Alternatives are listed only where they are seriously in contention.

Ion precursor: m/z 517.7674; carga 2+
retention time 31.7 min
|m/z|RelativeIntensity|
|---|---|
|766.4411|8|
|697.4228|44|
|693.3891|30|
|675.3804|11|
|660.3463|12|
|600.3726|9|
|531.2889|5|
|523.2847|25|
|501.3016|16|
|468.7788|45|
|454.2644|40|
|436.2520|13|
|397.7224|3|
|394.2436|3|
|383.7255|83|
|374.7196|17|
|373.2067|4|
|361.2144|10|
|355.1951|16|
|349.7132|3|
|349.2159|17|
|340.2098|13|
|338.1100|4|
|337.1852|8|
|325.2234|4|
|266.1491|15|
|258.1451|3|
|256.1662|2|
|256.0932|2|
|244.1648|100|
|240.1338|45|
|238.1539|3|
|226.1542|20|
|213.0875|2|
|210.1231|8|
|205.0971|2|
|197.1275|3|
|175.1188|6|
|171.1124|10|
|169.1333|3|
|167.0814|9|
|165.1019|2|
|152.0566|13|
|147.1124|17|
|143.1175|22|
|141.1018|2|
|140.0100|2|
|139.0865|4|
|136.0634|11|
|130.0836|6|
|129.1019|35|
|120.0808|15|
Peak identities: {"129.1019": "y1-H2O", "143.1175": "a2", "147.1124": "y1", "169.1333": "internal-PV-CO", "171.1124": "b2", "197.1275": "internal-PV", "226.1542": "y2-H2O", "240.1338": "b3-H3PO4", "244.1648": "y2", "258.1451": "internal-KE", "325.2234": "internal-PVK", "337.1852": "b4-H3PO4", "338.1100": "b3", "340.2098": "y6-H2O++", "349.2159": "y6++", "355.1951": "y3-H2O", "373.2067": "y3", "383.7255": "y7-H3PO4++", "436.2520": "b5-H3PO4", "454.2644": "internal-PVKE", "468.7788": "prec-H3PO4++", "501.3016": "y4", "600.3726": "y5", "693.3891": "b7-H3PO4", "697.4228": "y6", "766.4411": "y7-H3PO4"}
Match: GLS(+79.97)PVKEPK [high]
Modifications: phosphorylation on S3
Formula: C43H76N11O16P
Theoretical neutral mass: 1033.5209 Da
Precursor mass error: -0.6 ppm
Share of listed intensity explained: 76%
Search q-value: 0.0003
Measured neutral mass: 1033.520 Da

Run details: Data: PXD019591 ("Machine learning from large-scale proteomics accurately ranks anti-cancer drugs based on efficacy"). Organism: Homo sapiens. The sample: material: cancer cell line. Digested with trypsin. The experiment used Q Exactive Plus as its mass spectrometer.